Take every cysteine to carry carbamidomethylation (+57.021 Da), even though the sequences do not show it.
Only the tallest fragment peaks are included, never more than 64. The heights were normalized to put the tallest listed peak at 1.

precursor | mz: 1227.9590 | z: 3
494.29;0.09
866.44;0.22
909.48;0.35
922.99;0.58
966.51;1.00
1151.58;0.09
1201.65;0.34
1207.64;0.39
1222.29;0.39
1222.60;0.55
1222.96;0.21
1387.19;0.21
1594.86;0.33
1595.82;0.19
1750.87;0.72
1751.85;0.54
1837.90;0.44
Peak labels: b18++ 966.51, y17+ 1750.87, b17++ 922.99, y18+ 1837.90, precursor-NH3+++ 1222.29, b23++ 1207.64, y9+ 909.48, b16++ 866.44, b26++ 1387.19, y4+ 494.29
Top hit: GMRPLAVLPDNITTDHLSPSNAIMLDSAAGEYLAK
Confidence in the match: toss-up, 60%
Could also be: none found

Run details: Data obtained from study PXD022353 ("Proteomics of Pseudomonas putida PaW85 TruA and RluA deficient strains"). Sample species: Pseudomonas putida KT2440. Experimental condition: strain: PaW85 (KT2440 isogenic); material: whole cells; genotype: wild type; medium: M9 glucose + casamino acids; time: mid-log phase. Digestion of the proteins employed trypsin. Instrument: LTQ Orbitrap XL.